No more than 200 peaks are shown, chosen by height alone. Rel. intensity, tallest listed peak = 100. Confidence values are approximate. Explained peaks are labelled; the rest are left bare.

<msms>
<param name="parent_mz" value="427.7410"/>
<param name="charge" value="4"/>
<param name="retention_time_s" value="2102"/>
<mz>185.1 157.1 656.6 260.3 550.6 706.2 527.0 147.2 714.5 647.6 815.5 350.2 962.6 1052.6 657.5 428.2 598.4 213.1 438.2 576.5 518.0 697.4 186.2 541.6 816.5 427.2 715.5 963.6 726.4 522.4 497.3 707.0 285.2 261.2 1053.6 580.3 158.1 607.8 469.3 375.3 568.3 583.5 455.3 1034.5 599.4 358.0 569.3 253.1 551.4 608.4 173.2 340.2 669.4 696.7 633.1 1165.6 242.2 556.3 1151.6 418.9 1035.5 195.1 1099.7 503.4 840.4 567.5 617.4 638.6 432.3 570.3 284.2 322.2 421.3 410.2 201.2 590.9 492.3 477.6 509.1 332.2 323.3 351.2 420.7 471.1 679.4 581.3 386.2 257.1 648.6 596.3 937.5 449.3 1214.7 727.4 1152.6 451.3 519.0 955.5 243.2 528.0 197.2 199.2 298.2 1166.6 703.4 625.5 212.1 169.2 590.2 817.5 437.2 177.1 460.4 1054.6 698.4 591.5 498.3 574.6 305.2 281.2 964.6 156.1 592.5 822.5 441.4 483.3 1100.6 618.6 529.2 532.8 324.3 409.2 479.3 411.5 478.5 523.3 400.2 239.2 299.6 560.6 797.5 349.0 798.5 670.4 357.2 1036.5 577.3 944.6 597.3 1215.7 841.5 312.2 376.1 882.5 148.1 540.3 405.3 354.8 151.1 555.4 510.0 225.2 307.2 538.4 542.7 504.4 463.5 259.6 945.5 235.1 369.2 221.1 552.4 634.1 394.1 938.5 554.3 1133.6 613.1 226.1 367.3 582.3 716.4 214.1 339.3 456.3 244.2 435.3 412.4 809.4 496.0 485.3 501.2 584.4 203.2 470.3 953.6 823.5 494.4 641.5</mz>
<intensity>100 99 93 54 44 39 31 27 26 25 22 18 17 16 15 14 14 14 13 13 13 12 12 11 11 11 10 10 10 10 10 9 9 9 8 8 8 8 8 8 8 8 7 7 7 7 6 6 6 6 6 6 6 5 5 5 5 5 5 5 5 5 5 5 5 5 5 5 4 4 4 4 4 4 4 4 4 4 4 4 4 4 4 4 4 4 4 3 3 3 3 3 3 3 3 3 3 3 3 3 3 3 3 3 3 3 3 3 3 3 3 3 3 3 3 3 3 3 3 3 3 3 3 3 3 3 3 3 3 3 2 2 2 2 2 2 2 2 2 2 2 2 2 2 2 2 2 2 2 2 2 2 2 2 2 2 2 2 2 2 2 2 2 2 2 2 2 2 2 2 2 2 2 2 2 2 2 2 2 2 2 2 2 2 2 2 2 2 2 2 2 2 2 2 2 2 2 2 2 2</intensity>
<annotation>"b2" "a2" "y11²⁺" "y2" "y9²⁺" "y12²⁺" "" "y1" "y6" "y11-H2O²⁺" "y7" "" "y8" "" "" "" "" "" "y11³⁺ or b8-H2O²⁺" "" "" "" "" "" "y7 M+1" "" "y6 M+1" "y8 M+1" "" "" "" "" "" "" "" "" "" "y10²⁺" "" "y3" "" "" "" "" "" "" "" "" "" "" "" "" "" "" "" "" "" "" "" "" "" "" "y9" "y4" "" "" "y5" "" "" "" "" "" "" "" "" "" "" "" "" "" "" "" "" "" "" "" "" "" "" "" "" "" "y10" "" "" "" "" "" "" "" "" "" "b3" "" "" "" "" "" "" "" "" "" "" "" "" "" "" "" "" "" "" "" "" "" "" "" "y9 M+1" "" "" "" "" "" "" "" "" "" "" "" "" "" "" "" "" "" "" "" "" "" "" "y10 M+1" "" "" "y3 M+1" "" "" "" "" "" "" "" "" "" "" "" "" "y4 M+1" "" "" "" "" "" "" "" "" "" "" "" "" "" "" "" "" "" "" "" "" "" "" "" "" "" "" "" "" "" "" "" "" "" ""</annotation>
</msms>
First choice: IAIVPDHFTPNKDIK
Posterior probability: 99%
Modifications: none | Precursor mass error: -0.4 ppm | Share of listed intensity explained: 46% | Cleavages seen: 13 of 14 | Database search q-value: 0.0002 | Protein match: 3-isopropylmalate dehydratase large subunit (leuC, B8I4G0) | Species: Ruminiclostridium cellulolyticum | Observed mass: 1706.935 Da | Stretches of unproven order: I1-A2

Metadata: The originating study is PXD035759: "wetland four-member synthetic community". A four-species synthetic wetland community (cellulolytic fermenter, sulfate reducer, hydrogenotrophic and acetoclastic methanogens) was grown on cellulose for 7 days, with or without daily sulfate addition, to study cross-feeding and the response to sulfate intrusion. Protease for the digest: trypsin. Which instrument and fragmentation? LTQ Orbitrap Elite and HCD. Fragment tolerance: 0.5 m/z.